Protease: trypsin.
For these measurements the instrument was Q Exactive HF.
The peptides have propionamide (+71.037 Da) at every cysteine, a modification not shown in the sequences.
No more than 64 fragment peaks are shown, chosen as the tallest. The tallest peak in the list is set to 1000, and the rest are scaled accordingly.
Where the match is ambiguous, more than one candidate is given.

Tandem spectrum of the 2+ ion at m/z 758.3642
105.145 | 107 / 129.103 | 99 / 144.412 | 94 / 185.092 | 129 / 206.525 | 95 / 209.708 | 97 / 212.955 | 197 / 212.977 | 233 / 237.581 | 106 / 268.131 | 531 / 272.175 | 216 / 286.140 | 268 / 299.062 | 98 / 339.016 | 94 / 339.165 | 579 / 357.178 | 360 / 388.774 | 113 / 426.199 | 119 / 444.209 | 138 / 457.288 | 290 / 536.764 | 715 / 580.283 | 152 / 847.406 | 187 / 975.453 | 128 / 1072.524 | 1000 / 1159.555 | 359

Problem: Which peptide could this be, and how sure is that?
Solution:
- [Acetyl]-AATASPGASGMDGKPR [almost certain]

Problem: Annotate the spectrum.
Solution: 185.092 -> b2, 268.131 -> b3-H2O, 272.175 -> y2, 286.140 -> b3, 339.165 -> b4-H2O, 357.178 -> b4, 426.199 -> b5-H2O, 444.209 -> b5, 457.288 -> y4, 536.764 -> y11²⁺, 580.283 -> y12²⁺, 847.406 -> y8, 1072.524 -> y11, 1159.555 -> y12

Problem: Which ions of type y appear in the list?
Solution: y2, y4, y8, y11 and y12.

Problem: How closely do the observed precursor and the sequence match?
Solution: The computed m/z is 758.3646; the error is therefore -0.6 ppm.